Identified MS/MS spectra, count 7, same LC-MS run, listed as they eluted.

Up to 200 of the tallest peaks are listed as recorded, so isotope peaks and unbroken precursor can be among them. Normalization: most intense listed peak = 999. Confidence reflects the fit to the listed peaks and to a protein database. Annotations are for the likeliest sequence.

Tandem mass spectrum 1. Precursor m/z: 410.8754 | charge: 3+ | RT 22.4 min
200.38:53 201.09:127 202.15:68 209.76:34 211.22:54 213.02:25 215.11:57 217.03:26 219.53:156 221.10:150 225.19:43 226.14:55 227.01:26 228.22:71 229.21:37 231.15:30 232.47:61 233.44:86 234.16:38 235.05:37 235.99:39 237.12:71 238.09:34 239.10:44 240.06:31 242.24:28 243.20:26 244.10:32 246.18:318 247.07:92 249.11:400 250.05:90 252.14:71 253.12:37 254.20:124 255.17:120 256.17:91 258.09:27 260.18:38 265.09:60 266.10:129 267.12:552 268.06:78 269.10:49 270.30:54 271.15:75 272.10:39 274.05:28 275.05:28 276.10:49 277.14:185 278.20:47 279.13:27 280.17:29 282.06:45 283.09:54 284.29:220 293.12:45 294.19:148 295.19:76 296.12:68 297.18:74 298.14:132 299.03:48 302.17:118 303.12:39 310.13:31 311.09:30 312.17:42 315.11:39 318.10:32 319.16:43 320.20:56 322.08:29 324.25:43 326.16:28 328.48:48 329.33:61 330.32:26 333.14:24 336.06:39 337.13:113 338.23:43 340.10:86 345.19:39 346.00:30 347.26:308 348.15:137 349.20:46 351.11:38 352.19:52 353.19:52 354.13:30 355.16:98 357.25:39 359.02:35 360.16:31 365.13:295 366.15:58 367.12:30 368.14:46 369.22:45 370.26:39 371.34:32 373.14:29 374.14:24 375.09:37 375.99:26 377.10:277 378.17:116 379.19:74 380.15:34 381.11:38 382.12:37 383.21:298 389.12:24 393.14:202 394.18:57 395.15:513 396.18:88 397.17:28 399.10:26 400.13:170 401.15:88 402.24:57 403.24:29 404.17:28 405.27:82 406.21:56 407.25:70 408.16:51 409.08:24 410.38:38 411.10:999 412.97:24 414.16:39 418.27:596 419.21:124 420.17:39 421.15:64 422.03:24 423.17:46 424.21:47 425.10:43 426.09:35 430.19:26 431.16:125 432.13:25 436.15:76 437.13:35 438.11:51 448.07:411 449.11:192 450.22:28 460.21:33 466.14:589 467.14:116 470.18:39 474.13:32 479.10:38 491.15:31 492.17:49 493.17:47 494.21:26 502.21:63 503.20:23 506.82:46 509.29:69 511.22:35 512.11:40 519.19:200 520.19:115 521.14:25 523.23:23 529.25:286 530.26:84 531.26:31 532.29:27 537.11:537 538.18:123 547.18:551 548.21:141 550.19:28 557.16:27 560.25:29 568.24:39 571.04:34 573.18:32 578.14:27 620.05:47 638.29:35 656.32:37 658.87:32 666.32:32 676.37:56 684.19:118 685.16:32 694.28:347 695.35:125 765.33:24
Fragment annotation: y2 246.18, y3 347.26, y4 418.27, y5 547.18, y6 694.28, y7²⁺ 383.21, b2 267.12, b3 395.15, b4 466.14, b7²⁺ 407.25, b2-H2O 249.11, b3-H2O 377.10, b3 13C 396.18, y4 13C 419.21, b4 13C 467.14, y5 13C 548.21, y6 13C 695.35
Call: EHQAAFEATVK (99%)
Error: +0.3 ppm | Bonds covered: 8 of 10 | Species: Bacillus subtilis

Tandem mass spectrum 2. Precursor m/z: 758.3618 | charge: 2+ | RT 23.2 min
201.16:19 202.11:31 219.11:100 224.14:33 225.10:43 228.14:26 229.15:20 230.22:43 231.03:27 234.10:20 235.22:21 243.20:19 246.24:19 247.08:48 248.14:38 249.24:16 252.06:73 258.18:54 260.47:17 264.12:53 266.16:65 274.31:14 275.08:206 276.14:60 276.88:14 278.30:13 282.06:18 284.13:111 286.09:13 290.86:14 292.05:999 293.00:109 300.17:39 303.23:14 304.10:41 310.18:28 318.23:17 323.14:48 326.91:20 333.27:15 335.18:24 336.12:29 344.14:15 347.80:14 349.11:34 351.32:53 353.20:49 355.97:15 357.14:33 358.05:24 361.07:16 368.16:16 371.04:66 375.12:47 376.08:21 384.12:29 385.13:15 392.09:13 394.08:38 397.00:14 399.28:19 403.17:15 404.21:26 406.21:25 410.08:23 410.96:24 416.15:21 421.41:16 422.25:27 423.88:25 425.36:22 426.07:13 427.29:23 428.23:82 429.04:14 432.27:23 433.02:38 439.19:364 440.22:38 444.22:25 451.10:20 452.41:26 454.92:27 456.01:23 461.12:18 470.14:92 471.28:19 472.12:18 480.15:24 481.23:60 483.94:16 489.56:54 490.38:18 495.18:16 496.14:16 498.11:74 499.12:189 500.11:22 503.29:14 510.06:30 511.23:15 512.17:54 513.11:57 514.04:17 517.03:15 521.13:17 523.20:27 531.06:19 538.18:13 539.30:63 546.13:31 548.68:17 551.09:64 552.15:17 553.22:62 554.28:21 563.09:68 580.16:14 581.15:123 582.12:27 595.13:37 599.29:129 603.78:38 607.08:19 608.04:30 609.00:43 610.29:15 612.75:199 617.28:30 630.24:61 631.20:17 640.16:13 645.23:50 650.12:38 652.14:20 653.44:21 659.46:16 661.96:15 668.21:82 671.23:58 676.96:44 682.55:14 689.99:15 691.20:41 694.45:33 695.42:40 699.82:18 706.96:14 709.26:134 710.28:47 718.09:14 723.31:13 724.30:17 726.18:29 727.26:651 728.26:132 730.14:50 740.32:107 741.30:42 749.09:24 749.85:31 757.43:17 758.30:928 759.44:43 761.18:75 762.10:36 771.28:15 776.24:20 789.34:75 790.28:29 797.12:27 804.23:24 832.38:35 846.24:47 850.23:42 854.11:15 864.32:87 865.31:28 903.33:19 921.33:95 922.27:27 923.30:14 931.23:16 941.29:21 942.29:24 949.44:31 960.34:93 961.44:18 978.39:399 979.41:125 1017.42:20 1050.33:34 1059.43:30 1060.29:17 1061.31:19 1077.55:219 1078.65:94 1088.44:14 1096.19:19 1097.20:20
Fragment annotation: y2 284.13, y3 371.04, y4 428.23, y5 499.12, y6 630.24, y7 727.26, y8 864.32, y9 921.33, y10 978.39, y11 1077.55, y12²⁺ 612.75, b2 292.05, b3 439.19, b5 595.13, b7 789.34, b9 1017.42, y7-H2O 709.26, y10-H2O 960.34, y11-H2O 1059.43, b2-NH3 275.08, a2 264.12, y4 13C 429.04, b3 13C 440.22, y5 13C 500.11, y6 13C 631.20, y7 13C 728.26, b7 13C 790.28, y8 13C 865.31, y9 13C 922.27, y10-H2O 13C 961.44, y10 13C 979.41, y11-H2O 13C 1060.29, y11 13C 1078.65
Call: YQFVGGHPMAGSHK (99%)
Error: +0.1 ppm | Bonds covered: 11 of 13 | Species: Bacillus subtilis

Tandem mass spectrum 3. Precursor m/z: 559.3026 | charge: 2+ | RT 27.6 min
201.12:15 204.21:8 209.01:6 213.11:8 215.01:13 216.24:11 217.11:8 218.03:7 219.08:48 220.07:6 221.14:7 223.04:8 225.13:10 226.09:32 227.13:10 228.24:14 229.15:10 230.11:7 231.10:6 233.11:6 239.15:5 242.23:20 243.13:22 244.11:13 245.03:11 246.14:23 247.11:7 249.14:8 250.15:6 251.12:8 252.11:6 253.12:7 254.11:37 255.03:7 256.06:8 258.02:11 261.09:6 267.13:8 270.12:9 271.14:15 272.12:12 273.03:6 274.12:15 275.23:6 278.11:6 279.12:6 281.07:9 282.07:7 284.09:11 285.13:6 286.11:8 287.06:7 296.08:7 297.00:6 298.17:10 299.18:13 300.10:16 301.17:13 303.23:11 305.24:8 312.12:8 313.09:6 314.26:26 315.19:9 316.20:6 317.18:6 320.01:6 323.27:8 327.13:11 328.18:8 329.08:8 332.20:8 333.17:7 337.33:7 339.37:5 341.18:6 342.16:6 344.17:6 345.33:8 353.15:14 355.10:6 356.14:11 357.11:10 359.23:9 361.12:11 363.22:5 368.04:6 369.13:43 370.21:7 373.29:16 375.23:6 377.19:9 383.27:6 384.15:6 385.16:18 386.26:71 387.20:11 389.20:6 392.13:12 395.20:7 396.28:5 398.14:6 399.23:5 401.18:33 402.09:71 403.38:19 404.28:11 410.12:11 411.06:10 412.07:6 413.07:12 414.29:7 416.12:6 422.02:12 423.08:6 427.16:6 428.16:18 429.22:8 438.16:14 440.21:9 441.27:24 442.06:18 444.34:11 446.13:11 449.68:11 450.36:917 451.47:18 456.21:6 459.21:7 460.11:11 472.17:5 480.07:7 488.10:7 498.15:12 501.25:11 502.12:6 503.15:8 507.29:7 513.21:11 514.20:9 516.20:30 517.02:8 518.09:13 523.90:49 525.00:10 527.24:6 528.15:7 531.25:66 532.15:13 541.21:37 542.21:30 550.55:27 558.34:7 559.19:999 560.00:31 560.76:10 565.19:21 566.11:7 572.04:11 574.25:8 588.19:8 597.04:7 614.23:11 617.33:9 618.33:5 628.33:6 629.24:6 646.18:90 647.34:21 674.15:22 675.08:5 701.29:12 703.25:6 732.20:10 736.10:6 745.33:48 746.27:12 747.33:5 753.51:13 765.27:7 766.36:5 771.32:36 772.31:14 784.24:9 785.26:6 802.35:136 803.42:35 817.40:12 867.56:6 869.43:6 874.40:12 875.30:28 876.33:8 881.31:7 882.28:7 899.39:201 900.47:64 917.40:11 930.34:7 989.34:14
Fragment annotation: y4 531.25, y5 646.18, y6 745.33, y7 802.35, y8 899.39, y8²⁺ 450.36, y9²⁺ 523.90, b2 219.08, y4 13C 532.15, y5 13C 647.34, y6 13C 746.27, y7 13C 803.42, y8 13C 900.47
Call: AFPGVDEVRK (99%)
Error: -1.9 ppm | Bonds covered: 6 of 9 | Species: Bacillus subtilis

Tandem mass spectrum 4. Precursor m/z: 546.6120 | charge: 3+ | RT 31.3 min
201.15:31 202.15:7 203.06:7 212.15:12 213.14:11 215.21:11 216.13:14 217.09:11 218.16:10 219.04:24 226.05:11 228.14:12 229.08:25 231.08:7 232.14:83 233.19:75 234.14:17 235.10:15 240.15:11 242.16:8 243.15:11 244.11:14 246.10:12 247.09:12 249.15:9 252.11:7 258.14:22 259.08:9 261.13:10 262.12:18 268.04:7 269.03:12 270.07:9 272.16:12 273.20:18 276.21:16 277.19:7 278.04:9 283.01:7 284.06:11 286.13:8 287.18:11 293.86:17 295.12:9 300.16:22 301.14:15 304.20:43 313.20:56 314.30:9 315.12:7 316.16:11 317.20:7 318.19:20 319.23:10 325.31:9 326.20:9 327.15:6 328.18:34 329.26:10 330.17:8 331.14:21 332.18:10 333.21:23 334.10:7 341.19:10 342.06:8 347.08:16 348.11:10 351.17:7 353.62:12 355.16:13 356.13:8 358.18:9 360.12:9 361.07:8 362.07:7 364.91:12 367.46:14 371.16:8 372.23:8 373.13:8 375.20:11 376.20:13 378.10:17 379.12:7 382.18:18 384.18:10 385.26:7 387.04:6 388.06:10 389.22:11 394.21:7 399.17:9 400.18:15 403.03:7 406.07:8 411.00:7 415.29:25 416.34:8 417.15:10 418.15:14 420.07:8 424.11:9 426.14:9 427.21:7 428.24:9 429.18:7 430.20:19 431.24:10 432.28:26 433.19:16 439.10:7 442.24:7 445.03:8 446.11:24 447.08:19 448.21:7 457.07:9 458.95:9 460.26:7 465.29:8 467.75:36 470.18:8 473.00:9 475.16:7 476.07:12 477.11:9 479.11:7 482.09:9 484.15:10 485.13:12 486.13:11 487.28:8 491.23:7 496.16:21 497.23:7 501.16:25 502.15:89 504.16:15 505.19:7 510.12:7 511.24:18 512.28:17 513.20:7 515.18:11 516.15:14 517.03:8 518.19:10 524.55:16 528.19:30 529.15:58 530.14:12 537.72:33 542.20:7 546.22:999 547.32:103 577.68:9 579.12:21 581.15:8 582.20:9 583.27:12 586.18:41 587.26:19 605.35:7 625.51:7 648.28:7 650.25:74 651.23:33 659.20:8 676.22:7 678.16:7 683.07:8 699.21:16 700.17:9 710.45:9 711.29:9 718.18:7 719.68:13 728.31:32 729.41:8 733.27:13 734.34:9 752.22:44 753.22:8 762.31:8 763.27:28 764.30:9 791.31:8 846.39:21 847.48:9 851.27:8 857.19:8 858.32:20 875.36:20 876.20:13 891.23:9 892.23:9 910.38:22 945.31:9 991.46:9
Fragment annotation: y2 262.12, y3 333.21, y4 432.28, y5 579.12, y6 650.25, y7 763.27, y8 910.38, b7 728.31, b8 875.36, y6 13C 651.23, b7 13C 729.41, y7 13C 764.30, b8 13C 876.20
Call: AKPTNSEFIAM[Oxidation]VADK (99%)
Error: +0.7 ppm | Bonds covered: 7 of 14 | Species: Bacillus subtilis

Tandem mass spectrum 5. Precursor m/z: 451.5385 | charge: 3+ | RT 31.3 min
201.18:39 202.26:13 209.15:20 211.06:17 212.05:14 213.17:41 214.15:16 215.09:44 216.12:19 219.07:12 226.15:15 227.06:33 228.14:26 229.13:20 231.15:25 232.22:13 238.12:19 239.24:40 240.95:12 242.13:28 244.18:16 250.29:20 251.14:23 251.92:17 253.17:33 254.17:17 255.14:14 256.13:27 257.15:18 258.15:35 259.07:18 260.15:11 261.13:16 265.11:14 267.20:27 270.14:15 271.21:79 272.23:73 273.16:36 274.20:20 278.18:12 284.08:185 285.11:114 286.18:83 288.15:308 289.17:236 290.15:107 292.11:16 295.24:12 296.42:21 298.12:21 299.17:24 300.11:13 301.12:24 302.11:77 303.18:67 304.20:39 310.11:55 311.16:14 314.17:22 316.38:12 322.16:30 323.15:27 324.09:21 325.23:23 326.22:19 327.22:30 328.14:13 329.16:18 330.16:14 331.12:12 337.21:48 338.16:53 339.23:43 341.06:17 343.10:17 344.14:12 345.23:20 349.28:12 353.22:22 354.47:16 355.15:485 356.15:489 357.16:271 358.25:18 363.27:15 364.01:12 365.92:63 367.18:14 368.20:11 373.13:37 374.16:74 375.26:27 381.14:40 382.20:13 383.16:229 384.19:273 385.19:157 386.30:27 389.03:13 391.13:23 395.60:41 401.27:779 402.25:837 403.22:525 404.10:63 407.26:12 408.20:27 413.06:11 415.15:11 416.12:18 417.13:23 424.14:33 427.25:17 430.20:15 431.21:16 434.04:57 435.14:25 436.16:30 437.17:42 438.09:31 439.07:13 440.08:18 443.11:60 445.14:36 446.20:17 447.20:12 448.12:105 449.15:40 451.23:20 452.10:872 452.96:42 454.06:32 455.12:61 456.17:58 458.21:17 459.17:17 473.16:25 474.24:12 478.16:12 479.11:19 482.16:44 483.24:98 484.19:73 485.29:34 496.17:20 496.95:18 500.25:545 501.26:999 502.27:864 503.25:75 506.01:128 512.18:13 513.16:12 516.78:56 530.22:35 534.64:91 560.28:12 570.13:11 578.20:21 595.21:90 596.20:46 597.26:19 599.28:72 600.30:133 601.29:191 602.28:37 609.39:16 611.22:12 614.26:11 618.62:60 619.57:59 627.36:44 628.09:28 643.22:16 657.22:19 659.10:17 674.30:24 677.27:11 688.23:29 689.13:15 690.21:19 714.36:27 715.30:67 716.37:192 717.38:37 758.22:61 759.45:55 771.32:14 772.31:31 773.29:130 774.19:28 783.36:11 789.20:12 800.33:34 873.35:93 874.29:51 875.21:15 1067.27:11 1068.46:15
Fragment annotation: y3 391.13, y4 448.12, y7 873.35, y8²⁺ 506.01, y9²⁺ 534.64, y5 or b5 595.21, y4 13C 449.15, y7 13C 874.29
Call: VWGHDYFGTDR (90%)
Error: -0.6 ppm | Bonds covered: 5 of 10 | Species: Bacillus subtilis

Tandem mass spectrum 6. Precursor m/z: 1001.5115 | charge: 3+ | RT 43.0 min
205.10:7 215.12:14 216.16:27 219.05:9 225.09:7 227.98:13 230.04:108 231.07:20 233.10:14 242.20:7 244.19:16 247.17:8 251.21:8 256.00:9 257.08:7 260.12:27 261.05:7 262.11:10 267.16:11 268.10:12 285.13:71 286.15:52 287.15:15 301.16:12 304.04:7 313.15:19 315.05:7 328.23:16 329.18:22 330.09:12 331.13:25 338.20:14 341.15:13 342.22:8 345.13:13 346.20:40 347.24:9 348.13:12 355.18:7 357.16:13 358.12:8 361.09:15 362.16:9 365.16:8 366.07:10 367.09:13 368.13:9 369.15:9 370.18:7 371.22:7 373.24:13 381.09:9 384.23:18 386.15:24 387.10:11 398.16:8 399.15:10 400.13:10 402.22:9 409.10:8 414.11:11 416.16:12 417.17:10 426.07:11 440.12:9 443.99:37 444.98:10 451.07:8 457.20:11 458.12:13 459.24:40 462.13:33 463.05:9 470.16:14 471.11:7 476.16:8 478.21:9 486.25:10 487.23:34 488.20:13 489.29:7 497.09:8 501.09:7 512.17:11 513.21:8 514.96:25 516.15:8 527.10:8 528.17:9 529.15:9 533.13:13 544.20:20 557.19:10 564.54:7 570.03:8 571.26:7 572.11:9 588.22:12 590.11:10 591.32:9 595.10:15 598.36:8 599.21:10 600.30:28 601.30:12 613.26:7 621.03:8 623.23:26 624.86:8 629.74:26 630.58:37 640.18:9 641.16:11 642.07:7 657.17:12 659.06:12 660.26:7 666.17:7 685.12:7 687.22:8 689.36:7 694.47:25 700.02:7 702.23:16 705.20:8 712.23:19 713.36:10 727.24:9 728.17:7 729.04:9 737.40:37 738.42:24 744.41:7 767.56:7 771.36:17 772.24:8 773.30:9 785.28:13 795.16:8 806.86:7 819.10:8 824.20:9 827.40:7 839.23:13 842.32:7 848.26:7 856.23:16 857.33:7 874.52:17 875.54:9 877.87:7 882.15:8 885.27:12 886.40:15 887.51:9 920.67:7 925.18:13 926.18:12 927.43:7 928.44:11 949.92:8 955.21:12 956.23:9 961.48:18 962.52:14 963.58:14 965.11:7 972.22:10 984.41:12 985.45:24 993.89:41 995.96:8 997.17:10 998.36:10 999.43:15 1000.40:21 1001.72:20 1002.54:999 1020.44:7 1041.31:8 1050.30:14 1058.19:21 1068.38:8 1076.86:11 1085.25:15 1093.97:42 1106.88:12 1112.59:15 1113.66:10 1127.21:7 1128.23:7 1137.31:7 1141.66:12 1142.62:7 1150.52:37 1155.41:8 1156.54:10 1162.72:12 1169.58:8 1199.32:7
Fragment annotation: y2 260.12, y3 373.24, y4 487.23, y5 600.30, y6 737.40, y7 874.52, y8 961.48, b3 230.04, b4 361.09, b5 462.13, b6 533.13, b7 590.11, b8 705.20, b12 1155.41, y3-H2O 355.18, b7-H2O 572.11, b8-H2O 687.22, b5 13C 463.05, y4 13C 488.20, y5 13C 601.30, y7 13C 875.54, y8 13C 962.52
Call: GGDMTAGDIAEHFNISKPSISHHLNILK (90%)
Error: +1.6 ppm | Bonds covered: 14 of 27 | Species: Bacillus subtilis

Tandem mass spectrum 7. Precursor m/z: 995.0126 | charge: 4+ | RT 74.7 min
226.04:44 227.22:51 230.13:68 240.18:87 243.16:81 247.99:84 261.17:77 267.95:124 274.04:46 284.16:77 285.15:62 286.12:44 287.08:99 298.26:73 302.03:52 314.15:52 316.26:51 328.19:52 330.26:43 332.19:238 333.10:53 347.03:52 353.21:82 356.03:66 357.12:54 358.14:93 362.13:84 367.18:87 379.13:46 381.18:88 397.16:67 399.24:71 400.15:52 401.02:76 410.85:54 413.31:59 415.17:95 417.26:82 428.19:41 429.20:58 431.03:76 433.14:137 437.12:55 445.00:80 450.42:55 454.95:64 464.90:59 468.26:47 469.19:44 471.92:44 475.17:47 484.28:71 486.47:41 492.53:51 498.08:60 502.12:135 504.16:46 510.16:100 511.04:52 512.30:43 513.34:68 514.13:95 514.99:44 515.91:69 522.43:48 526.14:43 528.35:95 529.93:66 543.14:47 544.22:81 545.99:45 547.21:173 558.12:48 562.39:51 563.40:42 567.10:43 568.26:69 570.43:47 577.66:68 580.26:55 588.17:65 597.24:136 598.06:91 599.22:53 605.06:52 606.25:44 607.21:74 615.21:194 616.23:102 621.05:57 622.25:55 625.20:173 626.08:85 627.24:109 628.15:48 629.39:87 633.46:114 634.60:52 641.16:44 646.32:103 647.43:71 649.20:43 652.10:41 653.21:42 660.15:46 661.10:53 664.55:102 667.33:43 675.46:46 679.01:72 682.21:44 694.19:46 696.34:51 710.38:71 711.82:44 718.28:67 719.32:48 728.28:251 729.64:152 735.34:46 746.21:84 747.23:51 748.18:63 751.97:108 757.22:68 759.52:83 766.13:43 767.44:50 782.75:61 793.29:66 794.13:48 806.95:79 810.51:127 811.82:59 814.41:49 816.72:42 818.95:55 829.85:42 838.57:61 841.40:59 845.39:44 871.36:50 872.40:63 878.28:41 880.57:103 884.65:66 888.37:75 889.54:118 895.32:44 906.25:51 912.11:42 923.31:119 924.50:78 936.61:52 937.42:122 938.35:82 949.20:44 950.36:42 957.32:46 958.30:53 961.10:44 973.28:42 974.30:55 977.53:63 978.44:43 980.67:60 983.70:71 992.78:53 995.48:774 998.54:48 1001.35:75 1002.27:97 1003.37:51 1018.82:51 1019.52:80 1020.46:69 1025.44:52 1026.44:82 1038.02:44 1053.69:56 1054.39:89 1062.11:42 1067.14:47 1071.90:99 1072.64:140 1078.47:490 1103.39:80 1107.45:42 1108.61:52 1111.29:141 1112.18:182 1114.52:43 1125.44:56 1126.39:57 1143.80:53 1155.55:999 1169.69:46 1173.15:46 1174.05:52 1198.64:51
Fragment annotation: y2 247.99, y3 362.13, y4 433.14, y5 547.21, y6 646.32, y7 759.52, y15²⁺ 880.57, b3 332.19, b6 633.46, y4-H2O 415.17, b5-H2O 528.35, a4 417.26, b6 13C 634.60
Call: IAFLTSIPGILEDANLSDAYIEESFLEHELVNANTK (98%)
Error: +5.5 ppm | Bonds covered: 9 of 35 | Species: Bacillus subtilis

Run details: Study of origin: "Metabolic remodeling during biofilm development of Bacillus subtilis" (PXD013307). Sampled organism(s): Bacillus subtilis subsp. subtilis NCIB 3610 = ATCC 6051 = DSM 10. Experimental condition: strain: NCIB 3610; material: pellicle biofilm cells; time: 28 h. The proteins underwent trypsin digestion. Fragment ions were generated by HCD. Fragments were measured at unit resolution, so match them within 0.5 m/z.